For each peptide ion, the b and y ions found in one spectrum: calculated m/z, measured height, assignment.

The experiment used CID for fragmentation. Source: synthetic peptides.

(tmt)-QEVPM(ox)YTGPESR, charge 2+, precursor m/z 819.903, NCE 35
358.229 17 b1
487.271 83 b2
586.340 100 b3
1053.467 67 y9
1152.535 17 y10
1377.656 17 b10

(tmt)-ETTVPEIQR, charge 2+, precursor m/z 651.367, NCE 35
303.178 3 y2
359.213 26 b1
416.262 65 y3
460.260 14 b2
545.304 2 y4
561.308 43 b3
642.357 100 y5
660.377 70 b4
741.425 13 y6
757.429 2 b5
842.473 21 y7
886.472 79 b6
943.521 50 y8
999.556 20 b7
1127.615 20 b8

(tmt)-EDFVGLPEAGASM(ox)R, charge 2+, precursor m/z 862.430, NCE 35
359.213 17 b1
474.240 100 b2
608.282 17 y6
621.308 33 b3
720.377 42 b4
777.398 33 b5
834.377 33 y8
890.482 75 b6
1004.483 25 y10
1116.578 33 b8
1187.615 33 b9
1250.620 25 y12

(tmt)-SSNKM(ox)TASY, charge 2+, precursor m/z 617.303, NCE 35
182.081 6 y1
269.113 47 y2
323.690 1 b4++
340.150 9 y3
358.668 1 y6++
397.207 7 b5++
404.234 3 b2
415.689 5 y7++
441.198 12 y4
447.731 25 b6++
459.205 4 y8++
483.250 64 b7++
518.277 100 b3
526.766 78 b8++
588.233 18 y5
646.372 34 b4
793.408 40 b5
830.371 2 y7
894.455 34 b6
965.492 70 b7
1052.524 2 b8

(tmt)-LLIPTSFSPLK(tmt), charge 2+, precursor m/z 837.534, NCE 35
343.254 14 b1
376.276 5 y1
456.338 38 b2
569.422 49 b3
586.413 10 y3
673.445 7 y4
767.523 2 b5
820.513 4 y5
854.555 2 b6
907.545 4 y6
1001.623 3 b7
1008.593 2 y7
1088.655 5 b8
1105.646 100 y8
1218.729 10 y9
1298.792 2 b10
1331.814 7 y10

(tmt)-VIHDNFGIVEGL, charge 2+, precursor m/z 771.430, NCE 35
318.166 1 y3
329.239 1 b1
417.234 4 y4
442.323 2 b2
478.264 6 b6++
506.774 41 b7++
563.316 76 b8++
579.382 3 b3
612.851 60 b9++
677.372 100 b10++
694.409 5 b4
705.883 52 b11++
734.408 3 y7
808.451 5 b5
848.451 1 y8
955.520 7 b6
1012.541 4 b7
1100.537 1 y10
1125.625 22 b8
1224.694 6 b9

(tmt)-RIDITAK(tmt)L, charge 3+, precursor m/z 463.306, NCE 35
193.639 4 b1++
250.181 1 b2++
307.695 100 b3++
364.237 4 b4++
386.271 2 b1
414.761 5 b5++
445.281 1 y6++
450.279 4 b6++
489.360 8 y2
499.355 1 b2
560.397 9 y3
614.382 5 b3
628.908 7 b7++
661.445 10 y4
774.529 24 y5

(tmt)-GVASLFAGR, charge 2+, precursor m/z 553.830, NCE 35
175.119 16 y1
225.627 1 y4++
232.140 4 y2
287.192 28 b1
303.178 7 y3
386.260 36 b2
450.246 13 y4
457.297 26 b3
544.329 34 b4
563.330 12 y5
650.362 25 y6
657.413 100 b5
721.399 63 y7
804.482 84 b6
820.468 20 y8
875.519 54 b7
932.540 52 b8

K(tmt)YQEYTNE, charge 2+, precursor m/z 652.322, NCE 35
262.103 30 y2
363.151 35 y3
389.718 3 b4++
471.250 21 b5++
521.328 57 b2
526.214 36 y4
578.795 100 b7++
778.430 44 b4
783.316 8 y6
941.493 73 b5
1042.541 70 b6
1156.584 2 b7